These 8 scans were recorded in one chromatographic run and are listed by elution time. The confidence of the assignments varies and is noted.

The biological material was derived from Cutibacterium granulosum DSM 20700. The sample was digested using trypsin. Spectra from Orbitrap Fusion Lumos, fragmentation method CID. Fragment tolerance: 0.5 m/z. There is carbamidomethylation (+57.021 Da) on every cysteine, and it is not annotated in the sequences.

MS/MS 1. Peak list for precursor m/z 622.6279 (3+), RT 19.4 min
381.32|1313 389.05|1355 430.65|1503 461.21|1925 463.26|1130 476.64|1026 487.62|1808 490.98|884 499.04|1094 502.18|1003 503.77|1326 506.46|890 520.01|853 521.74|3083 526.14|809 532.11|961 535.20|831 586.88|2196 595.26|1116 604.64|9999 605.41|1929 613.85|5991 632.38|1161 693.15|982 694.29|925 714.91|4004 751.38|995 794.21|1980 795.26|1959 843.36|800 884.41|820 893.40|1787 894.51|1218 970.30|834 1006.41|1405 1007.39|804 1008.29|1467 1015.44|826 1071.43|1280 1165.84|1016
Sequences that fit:
#1 VEHAEGHVIVTCEGGDR at M+1 (moderate, 80%)
Neutral mass: 1864.862 Da (M+1 peak)
Assigned peaks: b8++ at 430.65, y9++ at 503.77, b15+++ at 526.14, b11++ at 586.88, a6 at 595.26, y6 at 693.15, y13++ at 714.91, y7 at 794.21, y8 at 893.40, y8 13C at 894.51, y9 at 1006.41, y9 13C at 1007.39, b10 at 1071.43

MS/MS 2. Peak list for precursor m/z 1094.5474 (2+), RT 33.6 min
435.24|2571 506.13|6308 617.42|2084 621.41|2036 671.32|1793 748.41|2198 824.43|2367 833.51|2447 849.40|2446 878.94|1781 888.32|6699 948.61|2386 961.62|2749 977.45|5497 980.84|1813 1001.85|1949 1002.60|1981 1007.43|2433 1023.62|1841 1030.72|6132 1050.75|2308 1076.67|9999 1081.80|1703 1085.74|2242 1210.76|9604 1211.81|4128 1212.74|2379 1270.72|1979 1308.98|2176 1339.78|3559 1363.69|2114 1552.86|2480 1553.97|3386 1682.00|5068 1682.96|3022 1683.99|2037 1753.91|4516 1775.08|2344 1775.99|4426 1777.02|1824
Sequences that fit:
#1 AIVEPGGSIRDDQTIEACQK at M+1 (very strong, 98%)
Neutral mass: 2187.080 Da (M+1 peak)
Assigned peaks: y3 at 435.24, y4 at 506.13, y5-H2O at 617.42, y6 at 748.41, b9 at 824.43, y7 at 849.40, y16-H2O++ at 878.94, y16++ at 888.32, y8 at 977.45, b12 at 1210.76, b12 13C at 1211.81, y11 at 1363.69, b15 at 1552.86, b16 at 1682.00, b16 13C at 1682.96, y16 at 1775.08

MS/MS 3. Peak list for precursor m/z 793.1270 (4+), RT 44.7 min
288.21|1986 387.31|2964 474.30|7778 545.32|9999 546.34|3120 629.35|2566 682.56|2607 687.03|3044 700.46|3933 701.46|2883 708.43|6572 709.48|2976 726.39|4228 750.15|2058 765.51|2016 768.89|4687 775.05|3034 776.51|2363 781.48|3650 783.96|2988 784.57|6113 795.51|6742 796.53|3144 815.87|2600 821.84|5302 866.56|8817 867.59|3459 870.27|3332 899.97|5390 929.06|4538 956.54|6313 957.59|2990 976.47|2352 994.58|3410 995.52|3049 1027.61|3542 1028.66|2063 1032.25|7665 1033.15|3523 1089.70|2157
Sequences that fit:
#1 KHDVNAYTYTHN[+0.9840]DGSQTELQASYASVLR (very weak, 35%)
#2 KHDVN[+0.9840]AYTYTHNDGSQTELQASYASVLR (very weak, 25%)
#3 KHDVNAYTYTHNDGSQ[+0.9840]TELQASYASVLR (very weak, 15%)
The doubt is over which residue is modified.
Neutral mass: 3168.479 Da
Assigned peaks (top candidate): y2 at 288.21, y3 at 387.31, y4 at 474.30, y5 at 545.32, y5 13C at 546.34, y6 at 708.43, y6 13C at 709.48, y7 at 795.51, y7 13C at 796.53, y8 at 866.56, y8 13C at 867.59, y9-H2O at 976.47, y9 at 994.58, b18++ at 1032.25, y10-H2O at 1089.70

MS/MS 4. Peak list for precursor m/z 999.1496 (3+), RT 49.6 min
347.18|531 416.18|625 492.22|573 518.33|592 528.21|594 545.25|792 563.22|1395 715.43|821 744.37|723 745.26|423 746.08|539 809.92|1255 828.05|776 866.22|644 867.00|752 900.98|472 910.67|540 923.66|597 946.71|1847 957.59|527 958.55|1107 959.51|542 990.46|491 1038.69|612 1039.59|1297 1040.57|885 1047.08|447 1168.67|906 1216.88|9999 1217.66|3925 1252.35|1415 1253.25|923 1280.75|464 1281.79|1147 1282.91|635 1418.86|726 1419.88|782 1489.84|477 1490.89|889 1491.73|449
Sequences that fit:
#1 FSEQAPGN[+0.9840]ASIVTASHHTWNDAQWIAR (very weak, 20%)
#2 FSEQAPGNASIVTASHHTWNDAQWIAR at M+1 (very weak, 15%)
Neutral mass: 2994.427 Da
Assigned peaks (top candidate): b4 at 492.22, y4-NH3 at 528.21, b5 at 563.22, y6 at 744.37, y6 13C at 745.26, y16++ at 946.71, b10 at 990.46, y18++ at 1047.08, y21++ at 1168.67, y22++ at 1216.88, y23++ at 1252.35

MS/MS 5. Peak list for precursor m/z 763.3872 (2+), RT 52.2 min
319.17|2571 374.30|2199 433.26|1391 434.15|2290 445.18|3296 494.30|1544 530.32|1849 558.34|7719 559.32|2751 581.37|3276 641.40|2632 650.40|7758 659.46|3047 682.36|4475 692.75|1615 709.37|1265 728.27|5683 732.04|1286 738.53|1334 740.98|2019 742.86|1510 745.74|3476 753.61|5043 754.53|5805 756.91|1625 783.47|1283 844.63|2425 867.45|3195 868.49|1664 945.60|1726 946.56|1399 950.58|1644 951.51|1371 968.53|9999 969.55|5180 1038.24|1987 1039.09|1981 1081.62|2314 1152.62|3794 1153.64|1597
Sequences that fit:
#1 LLM[+15.9949]ALTNATFDN[+0.9840]GK (strong, 95%)
Neutral mass: 1524.760 Da
Assigned peaks: y3 at 319.17, b3 at 374.30, y4 or y8++ at 434.15, b4 at 445.18, a5 at 530.32, b5 at 558.34, b5 13C at 559.32, y5 at 581.37, b6-H2O at 641.40, y12++ at 650.40, b6 at 659.46, y6 at 682.36, y7 at 753.61, precursor-H2O++ at 754.53, b8 at 844.63, y8 at 867.45, y8 13C at 868.49, b9 at 945.60, y9-H2O at 950.58, y9 at 968.53, y9 13C at 969.55, y10 at 1081.62, y11 at 1152.62, y11 13C at 1153.64

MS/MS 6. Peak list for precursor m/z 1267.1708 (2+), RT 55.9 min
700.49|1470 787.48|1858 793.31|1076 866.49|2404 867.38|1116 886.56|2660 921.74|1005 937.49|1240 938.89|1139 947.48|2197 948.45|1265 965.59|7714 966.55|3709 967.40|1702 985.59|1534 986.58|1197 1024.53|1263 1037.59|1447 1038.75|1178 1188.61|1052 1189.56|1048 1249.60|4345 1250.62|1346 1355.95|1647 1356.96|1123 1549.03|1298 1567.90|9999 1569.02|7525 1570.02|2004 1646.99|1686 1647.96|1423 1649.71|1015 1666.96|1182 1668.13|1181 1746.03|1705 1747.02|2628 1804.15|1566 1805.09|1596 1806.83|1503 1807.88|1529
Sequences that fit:
#1 GVTEQTLHVPDTGLVVVSGPNEVGK at M+1 (strong, 90%)
Neutral mass: 2532.327 Da (M+1 peak)
Assigned peaks: y7 at 700.49, y8 at 787.48, b8 at 866.49, b8 13C at 867.38, y9 at 886.56, a9 at 937.49, b9-H2O at 947.48, b9-H2O 13C at 948.45, b9 at 965.59, b9 13C at 966.55, y10 at 985.59, y10 13C at 986.58, y23++ at 1188.61, y14 at 1355.95, y14 13C at 1356.96, y16 at 1567.90, y16 13C at 1569.02, b16 at 1646.99, b16 13C at 1647.96, y17 at 1666.96, y17 13C at 1668.13, b17 at 1746.03, y18 at 1804.15, y18 13C at 1805.09

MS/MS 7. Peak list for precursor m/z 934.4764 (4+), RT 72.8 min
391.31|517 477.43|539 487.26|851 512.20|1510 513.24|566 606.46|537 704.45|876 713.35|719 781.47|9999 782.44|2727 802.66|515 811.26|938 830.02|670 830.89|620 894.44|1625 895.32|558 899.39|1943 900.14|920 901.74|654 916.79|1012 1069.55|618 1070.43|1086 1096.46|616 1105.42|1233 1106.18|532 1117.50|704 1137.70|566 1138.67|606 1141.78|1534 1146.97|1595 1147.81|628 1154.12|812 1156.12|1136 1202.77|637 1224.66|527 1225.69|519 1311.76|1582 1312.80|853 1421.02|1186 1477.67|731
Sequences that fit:
#1 KAGEPDDLWLRPEIFEQ[+0.9840]LATLSSDGALPGDHVTR (very weak, 20%)
#2 KAGEPDDLWLRPEIFEQLATLSSDGALPGDHVTR at M+1 (very weak, 15%)
Neutral mass: 3733.876 Da
Assigned peaks (top candidate): y7++ at 391.31, y4 at 512.20, y4 13C at 513.24, b7 at 713.35, y7 at 781.47, y7 13C at 782.44, b14++ at 811.26, y8 at 894.44, y8 13C at 895.32, b18++ at 1070.43, b19++ or y21-H2O++ at 1105.42, y30+++ at 1117.50, y11 at 1137.70, b20-H2O++ at 1146.97, b32+++ at 1154.12, b20++ at 1156.12, y12 at 1224.66, y13 at 1311.76, y13 13C at 1312.80, b26++ at 1421.02, b27++ at 1477.67

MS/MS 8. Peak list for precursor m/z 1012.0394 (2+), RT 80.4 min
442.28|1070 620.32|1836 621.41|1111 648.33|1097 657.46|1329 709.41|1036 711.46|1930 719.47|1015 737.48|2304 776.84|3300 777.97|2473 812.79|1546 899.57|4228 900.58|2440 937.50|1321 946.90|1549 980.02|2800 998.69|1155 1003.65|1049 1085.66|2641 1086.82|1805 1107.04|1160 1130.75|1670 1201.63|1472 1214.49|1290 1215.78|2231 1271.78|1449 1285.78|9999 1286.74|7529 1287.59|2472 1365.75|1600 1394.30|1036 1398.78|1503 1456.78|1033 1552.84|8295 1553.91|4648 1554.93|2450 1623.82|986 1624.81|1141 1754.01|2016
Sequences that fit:
#1 IGLDAPGIAESVNQFLQHI at M+1 (very strong, 99%)
Neutral mass: 2022.064 Da (M+1 peak)
Assigned peaks: a5 at 442.28, y5 at 657.46, a8 at 709.41, b8-H2O at 719.47, b8 at 737.48, y14++ at 776.84, y15++ at 812.79, y7 at 899.57, y7 13C at 900.58, b10 at 937.50, y8 at 998.69, y9 at 1085.66, y9 13C at 1086.82, y11 at 1285.78, y11 13C at 1286.74, b14 at 1365.75, y12 at 1398.78, y14 at 1552.84, y14 13C at 1553.91, y15 at 1623.82, y15 13C at 1624.81, b17 at 1754.01